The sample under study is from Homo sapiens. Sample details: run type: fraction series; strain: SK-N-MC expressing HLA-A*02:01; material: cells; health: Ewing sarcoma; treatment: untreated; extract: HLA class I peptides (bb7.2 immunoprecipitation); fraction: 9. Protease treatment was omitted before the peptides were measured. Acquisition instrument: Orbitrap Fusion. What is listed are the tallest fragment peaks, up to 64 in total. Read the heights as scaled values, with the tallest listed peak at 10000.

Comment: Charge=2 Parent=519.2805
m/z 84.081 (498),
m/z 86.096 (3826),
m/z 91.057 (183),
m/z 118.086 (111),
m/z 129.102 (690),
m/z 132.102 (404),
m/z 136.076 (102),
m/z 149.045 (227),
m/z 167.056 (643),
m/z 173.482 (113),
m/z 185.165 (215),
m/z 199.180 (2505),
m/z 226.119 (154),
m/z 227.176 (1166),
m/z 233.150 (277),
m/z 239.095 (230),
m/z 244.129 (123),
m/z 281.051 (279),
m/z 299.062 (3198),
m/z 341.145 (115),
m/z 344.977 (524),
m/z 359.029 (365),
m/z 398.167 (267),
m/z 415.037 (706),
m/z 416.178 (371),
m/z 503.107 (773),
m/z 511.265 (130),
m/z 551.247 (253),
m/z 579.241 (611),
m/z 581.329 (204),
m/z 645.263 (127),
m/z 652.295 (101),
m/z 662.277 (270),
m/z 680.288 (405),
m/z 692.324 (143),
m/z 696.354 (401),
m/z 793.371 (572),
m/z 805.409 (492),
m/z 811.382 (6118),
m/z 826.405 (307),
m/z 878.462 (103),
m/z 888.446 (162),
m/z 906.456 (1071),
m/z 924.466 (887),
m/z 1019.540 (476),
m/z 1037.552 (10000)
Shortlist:
* LIDDKGYTL | 0.99
Mods: none; Formula: C47H76N10O16; Precursor mass error: +2.3 ppm; Share of listed intensity explained: 72%; Bonds covered: 6 of 8; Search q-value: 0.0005; Protein: VWFA and cache domain-containing protein 1 (CACHD1, Q5VU97); Protein's organism: Homo sapiens; Observed mass: 1036.546 Da; Order not fixed by the main ion series: K5-Y7
Fragment ions:
m/z 84.081 (498) <imm K-NH3>,
m/z 86.096 (3826) <imm L/I>,
m/z 91.057 (183) <n/a>,
m/z 118.086 (111) <n/a>,
m/z 129.102 (690) <n/a>,
m/z 132.102 (404) <y1>,
m/z 136.076 (102) <imm Y>,
m/z 149.045 (227) <n/a>,
m/z 167.056 (643) <n/a>,
m/z 173.482 (113) <n/a>,
m/z 185.165 (215) <n/a>,
m/z 199.180 (2505) <a2>,
m/z 226.119 (154) <n/a>,
m/z 227.176 (1166) <b2>,
m/z 233.150 (277) <y2>,
m/z 239.095 (230) <n/a>,
m/z 244.129 (123) <int(DK)>,
m/z 281.051 (279) <n/a>,
m/z 299.062 (3198) <n/a>,
m/z 341.145 (115) <n/a>,
m/z 344.977 (524) <n/a>,
m/z 359.029 (365) <n/a>,
m/z 398.167 (267) <n/a>,
m/z 415.037 (706) <n/a>,
m/z 416.178 (371) <int(DDKG)>,
m/z 503.107 (773) <n/a>,
m/z 511.265 (130) <n/a>,
m/z 551.247 (253) <n/a>,
m/z 579.241 (611) <n/a>,
m/z 581.329 (204) <y5>,
m/z 645.263 (127) <n/a>,
m/z 652.295 (101) <n/a>,
m/z 662.277 (270) <n/a>,
m/z 680.288 (405) <n/a>,
m/z 692.324 (143) <n/a>,
m/z 696.354 (401) <y6>,
m/z 793.371 (572) <y7-H2O>,
m/z 805.409 (492) <b7>,
m/z 811.382 (6118) <y7>,
m/z 826.405 (307) <n/a>,
m/z 878.462 (103) <a8>,
m/z 888.446 (162) <b8-H2O>,
m/z 906.456 (1071) <b8>,
m/z 924.466 (887) <y8>,
m/z 1019.540 (476) <n/a>,
m/z 1037.552 (10000) <precursor>